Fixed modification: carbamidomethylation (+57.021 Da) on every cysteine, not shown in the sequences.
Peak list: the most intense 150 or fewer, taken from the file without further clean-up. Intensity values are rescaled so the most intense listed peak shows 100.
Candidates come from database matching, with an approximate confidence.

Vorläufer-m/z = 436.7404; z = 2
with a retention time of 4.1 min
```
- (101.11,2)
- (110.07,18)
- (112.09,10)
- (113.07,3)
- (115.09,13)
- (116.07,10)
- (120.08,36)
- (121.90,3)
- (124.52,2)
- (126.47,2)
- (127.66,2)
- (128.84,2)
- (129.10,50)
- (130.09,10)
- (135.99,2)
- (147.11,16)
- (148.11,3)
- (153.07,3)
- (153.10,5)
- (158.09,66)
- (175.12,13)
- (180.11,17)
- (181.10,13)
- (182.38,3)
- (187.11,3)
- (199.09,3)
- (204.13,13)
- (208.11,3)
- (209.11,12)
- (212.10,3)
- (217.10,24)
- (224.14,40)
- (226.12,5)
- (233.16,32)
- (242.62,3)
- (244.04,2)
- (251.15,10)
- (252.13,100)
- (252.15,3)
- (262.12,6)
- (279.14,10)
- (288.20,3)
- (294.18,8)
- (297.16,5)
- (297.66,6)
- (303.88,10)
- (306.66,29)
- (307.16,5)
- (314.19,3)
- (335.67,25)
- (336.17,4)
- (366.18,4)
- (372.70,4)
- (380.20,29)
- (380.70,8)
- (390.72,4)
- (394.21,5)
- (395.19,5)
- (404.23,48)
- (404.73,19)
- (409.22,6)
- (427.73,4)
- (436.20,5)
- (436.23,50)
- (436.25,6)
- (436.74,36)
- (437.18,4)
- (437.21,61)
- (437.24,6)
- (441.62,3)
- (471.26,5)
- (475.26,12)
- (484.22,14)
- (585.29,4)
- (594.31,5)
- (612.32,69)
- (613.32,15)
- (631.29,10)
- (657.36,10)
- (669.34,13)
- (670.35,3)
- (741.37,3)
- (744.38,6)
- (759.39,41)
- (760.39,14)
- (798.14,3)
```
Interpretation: IFHRDGK
Confidence in the match: 0.95
Calculated monoisotopic mass: 871.4664 Da | Mass error: -0.2 ppm | Backbone bonds with an ion: 5 of 6 | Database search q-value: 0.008 | Observed mass: 871.466 Da | Residues the ladder does not order: R4-D5
Peak assignments:
* 147.11 = y1
* 204.13 = y2
* 475.26 = y4
* 612.32 = y5
* 306.66 = y5²⁺
* 759.39 = y6
* 380.20 = y6²⁺
* 669.34 = b5
* 129.10 = y1-H2O
* 130.09 = y1-NH3
* 187.11 = y2-NH3
* 594.31 = y5-H2O
* 297.66 = y5-H2O²⁺
* 741.37 = y6-H2O
* 233.16 = a2
* 427.73 = prec-H2O²⁺
* 436.74 = prec²⁺
* 101.11 = immonium K
* 110.07 = immonium H
* 112.09 = immonium R-NH3
* 120.08 = immonium F
* 307.16 = y5²⁺ M+1
* 380.70 = y6²⁺ M+1
* 437.24 = prec²⁺ M+1
* 613.32 = y5 M+1
* 670.35 = b5 M+1
* 760.39 = y6 M+1

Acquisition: The sample material stems from Homo sapiens. Sample conditions: material: right atrium biopsy; clinical group: mitral valve regurgitation; fraction: 11. Protease for the digest: trypsin. Fragmentation by HCD; spectra measured on Q Exactive.